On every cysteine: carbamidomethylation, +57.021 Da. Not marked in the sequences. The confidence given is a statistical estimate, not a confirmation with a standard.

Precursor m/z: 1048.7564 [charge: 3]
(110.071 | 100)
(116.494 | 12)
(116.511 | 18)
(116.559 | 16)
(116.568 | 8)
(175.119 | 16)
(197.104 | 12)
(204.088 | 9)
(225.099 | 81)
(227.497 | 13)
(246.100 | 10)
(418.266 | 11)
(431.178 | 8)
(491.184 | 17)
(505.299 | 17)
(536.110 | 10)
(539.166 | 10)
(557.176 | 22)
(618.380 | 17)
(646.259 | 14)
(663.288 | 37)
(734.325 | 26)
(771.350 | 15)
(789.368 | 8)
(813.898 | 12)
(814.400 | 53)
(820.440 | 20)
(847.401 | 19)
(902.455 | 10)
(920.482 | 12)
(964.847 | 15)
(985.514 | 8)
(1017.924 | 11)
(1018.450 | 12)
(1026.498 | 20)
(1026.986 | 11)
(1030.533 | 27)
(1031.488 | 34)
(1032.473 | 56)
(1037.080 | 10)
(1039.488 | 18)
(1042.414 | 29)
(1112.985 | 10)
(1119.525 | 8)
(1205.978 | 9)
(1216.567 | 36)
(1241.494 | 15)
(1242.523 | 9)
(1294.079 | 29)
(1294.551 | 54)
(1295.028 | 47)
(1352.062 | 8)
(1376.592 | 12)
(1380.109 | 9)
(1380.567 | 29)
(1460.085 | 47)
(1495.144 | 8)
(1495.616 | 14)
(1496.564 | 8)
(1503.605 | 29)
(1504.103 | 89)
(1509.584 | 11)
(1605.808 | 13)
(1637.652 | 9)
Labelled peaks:
mz,ion
110.071,imm. H
175.119,y1
197.104,a2
225.099,b2
539.166,b5-H2O
557.176,b5
646.259,y6-NH3
663.288,y6
734.325,y7
847.401,y8
964.847,b16²⁺
1032.473,y10
1119.525,y11
1205.978,b21²⁺
1216.567,y12
1241.494,b22²⁺
1294.551,y23²⁺
1352.062,y24²⁺
1376.592,y13
1380.567,y25²⁺
1504.103,y27²⁺
1637.652,y15
Proposed peptide: HSCGDGFCSRPN(+0.98)MCTCPSGQIAPSCGSR (more likely than not) or HSCGDGFCSRPNMCTCPSGQIAPSCGSR selected as M+1 (less likely)
Deamidation and a 13C precursor both add about 1 Da.
Neutral mass: 3143.247 Da

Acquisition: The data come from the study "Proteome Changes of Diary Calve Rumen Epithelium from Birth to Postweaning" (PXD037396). Sample: Bos taurus. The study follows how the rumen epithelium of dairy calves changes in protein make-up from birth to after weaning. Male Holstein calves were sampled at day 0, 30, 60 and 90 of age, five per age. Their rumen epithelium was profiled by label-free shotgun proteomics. Cleavage enzyme: trypsin. The measurements used Q Exactive HF as the mass spectrometer and HCD for fragmentation.